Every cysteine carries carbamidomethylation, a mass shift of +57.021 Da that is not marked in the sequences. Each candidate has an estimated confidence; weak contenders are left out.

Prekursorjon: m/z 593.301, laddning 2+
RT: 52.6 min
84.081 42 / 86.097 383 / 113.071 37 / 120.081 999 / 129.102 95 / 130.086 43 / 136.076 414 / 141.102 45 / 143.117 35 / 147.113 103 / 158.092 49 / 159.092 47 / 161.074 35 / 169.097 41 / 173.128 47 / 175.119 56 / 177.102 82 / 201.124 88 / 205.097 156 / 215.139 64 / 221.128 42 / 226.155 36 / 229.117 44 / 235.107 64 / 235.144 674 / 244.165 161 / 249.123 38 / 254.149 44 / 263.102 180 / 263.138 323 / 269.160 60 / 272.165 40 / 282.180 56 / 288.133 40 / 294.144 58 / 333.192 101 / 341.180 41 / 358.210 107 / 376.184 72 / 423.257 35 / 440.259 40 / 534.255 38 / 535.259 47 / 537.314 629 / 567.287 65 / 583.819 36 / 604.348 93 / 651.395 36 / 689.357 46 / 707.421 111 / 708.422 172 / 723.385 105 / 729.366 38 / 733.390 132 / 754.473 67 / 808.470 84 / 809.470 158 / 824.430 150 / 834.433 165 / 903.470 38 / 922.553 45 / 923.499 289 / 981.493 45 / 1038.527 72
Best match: FGFTEFVNPK 0.99
Bond coverage: 8 of 9 | Protein: S-(hydroxymethyl)glutathione dehydrogenase (PSYICH_LOCUS11903, A0A9P0CZV4) | Location: 237-246 | Residues whose order the peaks leave open: F6-V7
Identified fragments:
immonium F	120.081
y7	834.433
y2	244.165
b2	205.097
y6	733.390
y3	358.210
y1	147.113
y1-H2O	129.102
y5	604.348
a2	177.102
y9	1038.527
y8	981.493
y1-NH3	130.086
immonium K-NH3	84.081
y3-NH3	341.180
y4-NH3	440.259
y2-H2O	226.155
Probable second peptide in the scan: FDLTGIPPAPR, charge 2, m/z 592.33; its peaks: y1 175.119, b2 263.102, b3 376.184, b5 534.255, y5 537.314, y7 707.421, y8 808.470

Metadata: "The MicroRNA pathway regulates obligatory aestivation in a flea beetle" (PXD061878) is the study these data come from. The sample derives from Psylliodes chrysocephalus. Experimental condition: material: whole body, adult females (pool of 4). Peptides were generated by digestion with trypsin. Spectra from Q Exactive, fragmentation method HCD.